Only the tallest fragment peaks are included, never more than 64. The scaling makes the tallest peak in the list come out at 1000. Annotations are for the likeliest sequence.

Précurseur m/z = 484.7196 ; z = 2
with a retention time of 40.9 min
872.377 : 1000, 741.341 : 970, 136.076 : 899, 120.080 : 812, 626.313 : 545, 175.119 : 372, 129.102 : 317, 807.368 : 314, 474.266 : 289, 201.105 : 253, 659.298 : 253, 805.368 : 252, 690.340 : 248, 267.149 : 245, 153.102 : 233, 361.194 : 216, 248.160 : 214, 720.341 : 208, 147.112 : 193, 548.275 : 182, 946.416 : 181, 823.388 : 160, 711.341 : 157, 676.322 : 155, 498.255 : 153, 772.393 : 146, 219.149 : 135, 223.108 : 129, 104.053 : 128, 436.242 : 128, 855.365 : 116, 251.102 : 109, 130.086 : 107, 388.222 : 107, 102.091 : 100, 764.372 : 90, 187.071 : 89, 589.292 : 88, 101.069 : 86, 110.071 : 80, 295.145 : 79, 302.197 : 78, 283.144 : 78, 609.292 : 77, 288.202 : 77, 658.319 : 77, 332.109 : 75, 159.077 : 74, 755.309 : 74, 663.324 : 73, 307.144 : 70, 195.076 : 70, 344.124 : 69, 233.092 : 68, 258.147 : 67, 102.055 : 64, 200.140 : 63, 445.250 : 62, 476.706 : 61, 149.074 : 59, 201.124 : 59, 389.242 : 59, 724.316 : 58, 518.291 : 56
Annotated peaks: {"136.076": "imm. Y", "175.119": "y1", "474.266": "y4", "805.368": "y7", "690.340": "y6", "251.102": "a2", "589.292": "y5", "102.055": "imm. E"}
Ranking:
1) YDTDIGER [high]
Chemical formula: C40H61N11O17
Intensity explained: 19%
Backbone bonds with an ion: 5 of 7
Observed mass: 967.425 Da
Residues whose order the peaks leave open: I5-E7

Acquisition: Digested with trypsin. Instrument used: Orbitrap Fusion Lumos.